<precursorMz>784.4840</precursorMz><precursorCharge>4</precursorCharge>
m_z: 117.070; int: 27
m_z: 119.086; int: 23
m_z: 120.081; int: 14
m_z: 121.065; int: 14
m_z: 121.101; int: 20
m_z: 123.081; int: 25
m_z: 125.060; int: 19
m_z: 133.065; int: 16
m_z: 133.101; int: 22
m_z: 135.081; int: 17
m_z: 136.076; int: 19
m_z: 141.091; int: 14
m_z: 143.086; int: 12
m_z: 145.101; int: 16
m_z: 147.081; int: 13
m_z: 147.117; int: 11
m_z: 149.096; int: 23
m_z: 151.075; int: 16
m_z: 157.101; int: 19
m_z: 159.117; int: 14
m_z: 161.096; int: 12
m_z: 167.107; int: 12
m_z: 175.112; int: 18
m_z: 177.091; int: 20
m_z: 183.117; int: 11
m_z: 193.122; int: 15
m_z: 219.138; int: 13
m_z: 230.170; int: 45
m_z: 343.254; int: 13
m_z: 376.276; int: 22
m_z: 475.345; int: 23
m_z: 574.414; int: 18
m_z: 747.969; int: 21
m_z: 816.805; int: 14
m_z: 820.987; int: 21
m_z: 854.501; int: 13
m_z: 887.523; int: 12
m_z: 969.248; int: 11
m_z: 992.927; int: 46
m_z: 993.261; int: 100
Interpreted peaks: y1 376.276, y2 475.345, y3 574.414, y9^2 747.969, b1 343.254, b10^2 820.987, b15^3 816.805, b16^3 854.501, b17^3 887.523, immonium Y 136.076, tag ion 230.170
Sequence: (tmt)-LYSVSYLLK(tmt)DK(tmt)GEYTLVVK(tmt)
Match confidence: 90%
Mods: a TMT 6/10/11-plex tag on the N-terminus, a TMT 6/10/11-plex tag on K9, a TMT 6/10/11-plex tag on K11 and a TMT 6/10/11-plex tag on K19 | Monoisotopic mass: 3133.8814 Da | Precursor error: +8.1 ppm | Matched intensity: 27% | Organism: Mus musculus | Measured neutral mass: 3133.907 Da

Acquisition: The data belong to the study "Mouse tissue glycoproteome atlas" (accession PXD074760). The sample analysed here came from Mus musculus. Experimental condition: strain: C57BL/6N; material: small intestine; extract: glycopeptide enriched (ZIC-HILIC); sex: 5 male and 5 female mice plus pooled reference in one TMT set. Digestion enzyme: trypsin. Spectra were recorded on Orbitrap Exploris 240 using HCD fragmentation.